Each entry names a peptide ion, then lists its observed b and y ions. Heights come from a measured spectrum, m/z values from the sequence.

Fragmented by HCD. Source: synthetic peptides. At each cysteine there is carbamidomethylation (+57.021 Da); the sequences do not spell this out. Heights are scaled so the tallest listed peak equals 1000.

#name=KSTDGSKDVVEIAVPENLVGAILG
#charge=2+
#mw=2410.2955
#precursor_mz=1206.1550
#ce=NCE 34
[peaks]
(189.123,190) y2
(216.134,30) b2
(302.207,60) y3
(432.209,470) b4
(489.230,60) b5
(529.334,50) y6
(576.262,130) b6
(630.328,120) b12^2+
(665.846,360) b13^2+
(704.357,280) b7
(715.380,410) b14^2+
(763.907,40) b15^2+
(819.384,280) b8
(828.428,140) b16^2+
(885.449,360) b17^2+
(918.453,340) b9
(941.991,630) b18^2+
(982.557,340) y10
(991.526,140) b19^2+
(1017.521,580) b10
(1020.036,130) b20^2+
(1055.555,220) b21^2+
(1081.625,50) y11
(1112.097,90) b22^2+
(1146.564,480) b11
(1259.648,520) b12
(1330.685,600) b13
(1429.753,1000) b14
//

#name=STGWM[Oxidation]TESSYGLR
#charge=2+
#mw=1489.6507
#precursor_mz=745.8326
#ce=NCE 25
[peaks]
(175.119,150) y1
(189.087,210) b2
(246.108,50) b3
(288.203,50) y2
(345.224,210) y3
(432.188,230) b4
(508.288,140) y4
(530.242,190) y9^2+
(579.223,200) b5
(595.320,220) y5
(623.282,270) y10^2+
(651.793,240) y11^2+
(680.271,40) b6
(682.352,570) y6
(702.317,120) y12^2+
(809.313,70) b7
(811.394,360) y7
(896.345,20) b8
(912.442,1000) y8
(1059.478,830) y9
(1245.557,50) y10
(1302.578,160) y11
//

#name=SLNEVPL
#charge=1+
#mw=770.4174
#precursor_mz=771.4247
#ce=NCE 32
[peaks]
(201.123,150) b2
(229.155,450) y2
(315.166,440) b3
(328.223,50) y3
(444.209,1000) b4
(543.277,150) b5
//

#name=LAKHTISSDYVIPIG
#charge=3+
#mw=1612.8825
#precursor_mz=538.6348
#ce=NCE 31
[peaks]
(185.128,40) b2
(189.123,90) y2
(286.176,840) y3
(399.260,20) y4
(477.256,130) b9^2+
(551.330,20) b5
(558.788,580) b10^2+
(608.322,1000) b11^2+
(664.414,50) b6
(664.864,340) b12^2+
(713.390,20) b13^2+
(751.446,20) b7
(838.478,10) b8
(953.505,50) b9
(1116.568,120) b10
(1215.637,180) b11
//